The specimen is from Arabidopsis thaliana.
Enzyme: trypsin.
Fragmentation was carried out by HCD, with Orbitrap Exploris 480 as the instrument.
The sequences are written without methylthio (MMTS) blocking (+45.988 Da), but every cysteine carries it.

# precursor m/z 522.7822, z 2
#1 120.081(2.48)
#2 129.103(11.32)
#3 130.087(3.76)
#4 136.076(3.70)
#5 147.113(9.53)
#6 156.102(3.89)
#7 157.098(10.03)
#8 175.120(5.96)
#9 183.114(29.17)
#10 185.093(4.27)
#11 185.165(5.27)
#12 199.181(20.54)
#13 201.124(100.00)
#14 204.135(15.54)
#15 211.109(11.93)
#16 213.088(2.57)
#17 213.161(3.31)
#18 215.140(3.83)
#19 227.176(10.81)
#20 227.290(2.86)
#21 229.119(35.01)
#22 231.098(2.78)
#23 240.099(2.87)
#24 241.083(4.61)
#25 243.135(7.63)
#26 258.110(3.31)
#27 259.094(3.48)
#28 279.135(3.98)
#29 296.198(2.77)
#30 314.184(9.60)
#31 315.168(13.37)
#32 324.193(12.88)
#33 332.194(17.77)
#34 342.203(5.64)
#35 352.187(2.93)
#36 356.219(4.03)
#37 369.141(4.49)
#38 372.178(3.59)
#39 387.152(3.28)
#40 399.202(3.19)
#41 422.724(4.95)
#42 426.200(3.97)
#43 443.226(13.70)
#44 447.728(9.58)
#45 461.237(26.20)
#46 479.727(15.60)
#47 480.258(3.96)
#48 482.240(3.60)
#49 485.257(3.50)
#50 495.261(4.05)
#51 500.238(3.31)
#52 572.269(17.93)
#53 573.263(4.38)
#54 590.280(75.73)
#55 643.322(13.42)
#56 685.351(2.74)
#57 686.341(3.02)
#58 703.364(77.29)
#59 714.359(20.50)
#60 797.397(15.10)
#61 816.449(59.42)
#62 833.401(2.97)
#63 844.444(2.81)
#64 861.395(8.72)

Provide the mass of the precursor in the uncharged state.
Subtract 1.00728 from the m/z and multiply the result by 2: 1043.550 Da.

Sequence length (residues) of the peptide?
Its length is 9 residues.

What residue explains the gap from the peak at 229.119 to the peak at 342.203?
The peaks are 113.084 apart, matching leucine or isoleucine (L/I) with residue mass 113.084.

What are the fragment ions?
201.124 (a2) | 703.364 (y6) | 590.280 (y5) | 816.449 (y7) | 229.119 (b2) | 461.237 (y4) | 199.181 (internal LL-CO) | 572.269 (y5-H2O) | 332.194 (y3) | 204.135 (y2) | 443.226 (y4-H2O) | 315.168 (y3-NH3) | 324.193 (b3-H2O) | 211.109 (b2-H2O) | 129.103 (y1-H2O) | 227.176 (internal LL) | 314.184 (y3-H2O) | 147.113 (y1) | 243.135 (internal LE) | 342.203 (b3) | 185.165 (internal VL-CO) | 241.083 (internal EE-H2O) | 369.141 (internal EEQ-H2O) | 356.219 (internal LLE) | 215.140 (internal LE-CO) | 130.087 (y1-NH3) | 372.178 (internal LEE) | 259.094 (internal EE) | 500.238 (internal LEEQ) | 258.110 (internal EQ) | 213.161 (internal VL) | 387.152 (internal EEQ) | 686.341 (y6-NH3) | 352.187 (y6 2+) | 240.099 (internal EQ-H2O) | 231.098 (internal EE-CO) | 685.351 (y6-H2O)

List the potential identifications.
EVLLEEQGK (confidence 99%)

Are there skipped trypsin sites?
No missed cleavages.

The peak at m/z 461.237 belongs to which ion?
m/z: 461.237 | Ion: y4 | Description: the last 4 residues (EQGK), charge 1+

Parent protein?
Eukaryotic translation initiation factor 4B1 (EIF4B1, Q9LIN5), residues 359 to 367 (shared; other genes: 6).

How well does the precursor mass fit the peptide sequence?
The theoretical m/z is 522.7822, which gives an error of 0.0 ppm.